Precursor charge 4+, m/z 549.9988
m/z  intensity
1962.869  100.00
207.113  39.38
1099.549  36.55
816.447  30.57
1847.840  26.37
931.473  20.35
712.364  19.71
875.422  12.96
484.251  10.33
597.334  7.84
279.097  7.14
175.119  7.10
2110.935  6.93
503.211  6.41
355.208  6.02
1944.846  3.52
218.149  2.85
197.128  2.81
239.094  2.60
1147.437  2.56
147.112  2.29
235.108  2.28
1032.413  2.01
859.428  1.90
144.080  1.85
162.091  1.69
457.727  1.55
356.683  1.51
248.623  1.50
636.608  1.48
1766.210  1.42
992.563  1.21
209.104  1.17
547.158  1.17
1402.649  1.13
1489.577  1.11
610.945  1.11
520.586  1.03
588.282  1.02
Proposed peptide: SFDC[Carbamidomethyl]QLRDEDN[Deamidated]AVRWER - 0.85
Mods: carbamidomethylation on C4 and deamidation on N11; Elemental formula: C91H137N29O33S; Calculated monoisotopic mass: 2195.9654 Da; Mass error: +0.3 ppm; Matched intensity: 63%; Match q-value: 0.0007; Residues the ladder does not order: S1-F2, C4-Q5, L6-D10, A12-E16
Identified fragments: [(175.119, "y1"), (816.447, "y6"), (931.473, "y7"), (520.586, "y12 3+"), (1847.840, "y14"), (1962.869, "y15"), (235.108, "b2"), (457.727, "y7-NH3 2+"), (1944.846, "y15-H2O"), (503.211, "b8-NH3 2+"), (207.113, "a2")]

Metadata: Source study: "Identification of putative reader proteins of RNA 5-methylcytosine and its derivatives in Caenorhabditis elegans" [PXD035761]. The origin of the sample is Caenorhabditis elegans. Experimental condition: material: whole worm lysate, RNA bait pulldown; time: gravid adult; medium: NGM plates with E. coli HB101. Proteolysis: trypsin. Run on Q Exactive. Fragment peaks have been charge-reduced to 1+ wherever their charge could be determined.